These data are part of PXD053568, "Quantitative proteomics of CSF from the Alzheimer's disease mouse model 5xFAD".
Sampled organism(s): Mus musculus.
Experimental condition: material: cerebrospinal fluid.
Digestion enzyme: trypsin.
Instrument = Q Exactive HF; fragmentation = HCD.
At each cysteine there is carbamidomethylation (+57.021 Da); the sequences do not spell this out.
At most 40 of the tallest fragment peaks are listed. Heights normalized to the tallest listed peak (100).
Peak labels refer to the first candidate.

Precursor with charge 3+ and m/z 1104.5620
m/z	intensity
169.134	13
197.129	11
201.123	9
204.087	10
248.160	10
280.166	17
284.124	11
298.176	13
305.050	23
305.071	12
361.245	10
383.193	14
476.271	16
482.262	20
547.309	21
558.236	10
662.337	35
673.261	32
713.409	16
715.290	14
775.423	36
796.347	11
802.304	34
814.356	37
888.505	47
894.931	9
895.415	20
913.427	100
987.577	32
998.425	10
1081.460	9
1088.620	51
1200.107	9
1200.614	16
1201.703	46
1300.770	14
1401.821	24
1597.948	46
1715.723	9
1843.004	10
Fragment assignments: 248.160 is y2, 361.245 is y3, 476.271 is y4, 547.309 is y5, 662.337 is y6, 775.423 is y7, 888.505 is y8, 987.577 is y9, 1088.620 is y10, 1201.703 is y11, 1300.770 is y12, 1401.821 is y13, 1597.948 is y15, 715.290 is b8, 814.356 is b9, 913.427 is b10, 796.347 is b9-H2O, 895.415 is b10-H2O, 169.134 is VP-CO internal, 197.129 is VP internal, 201.123 is VT internal, 280.166 is PVT-H2O internal, 284.124 is PGE internal, 298.176 is PVT internal, 383.193 is PGEV internal, 482.262 is PGEVV internal, 558.236 is PSACAA internal
Match: AASSDPGEVVPSACAADEPVTVLTVILDADLTK
Reliability: firm, 99%
Elemental formula: C142H235N35O53S
Monoisotopic mass: 3310.6490 Da
Error: +4.6 ppm
Share of listed intensity explained: 78%
Bonds covered: 16 of 32
Protein's organism: Mus musculus
Precursor neutral mass: 3310.664 Da
Stretches of unproven order: A1-E8, P11-E18, P19-V20, T32-K33